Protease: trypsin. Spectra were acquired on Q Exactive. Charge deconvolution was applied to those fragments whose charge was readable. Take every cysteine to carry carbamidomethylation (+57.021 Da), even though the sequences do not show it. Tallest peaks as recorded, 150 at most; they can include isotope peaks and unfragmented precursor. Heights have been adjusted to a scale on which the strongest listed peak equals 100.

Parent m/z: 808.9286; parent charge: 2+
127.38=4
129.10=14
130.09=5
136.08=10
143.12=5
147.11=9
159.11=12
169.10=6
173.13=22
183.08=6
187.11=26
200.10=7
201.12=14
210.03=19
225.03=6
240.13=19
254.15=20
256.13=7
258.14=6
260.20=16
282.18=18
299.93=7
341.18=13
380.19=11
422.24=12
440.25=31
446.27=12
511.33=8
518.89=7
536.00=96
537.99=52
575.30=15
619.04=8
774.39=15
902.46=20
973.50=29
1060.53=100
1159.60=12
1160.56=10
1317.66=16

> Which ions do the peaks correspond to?
  129.10 y1-H2O
  130.09 y1-NH3
  147.11 y1
  159.11 a2
  169.10 b2-H2O
  173.13 internal-SL-CO
  187.11 b2
  200.10 internal-AQ
  201.12 internal-SL
  240.13 internal-SLG-H2O
  258.14 internal-SLG
  260.20 y2
  282.18 b3-H2O
  440.25 b5-H2O
  446.27 y4
  575.30 y5
  774.39 y7
  902.46 y8
  973.50 y9
  1060.53 y10
  1159.60 y11
  1317.66 y13

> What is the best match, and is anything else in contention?
1. VSLGTVSAQAQEGELK	high

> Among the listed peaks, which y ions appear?
y1, y2, y4, y5, y7, y8, y9, y10, y11 and y13.

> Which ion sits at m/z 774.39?
mz=774.39; ion=y7; description=the last 7 residues (AQEGELK), charge 1+

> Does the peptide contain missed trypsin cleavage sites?
There are none.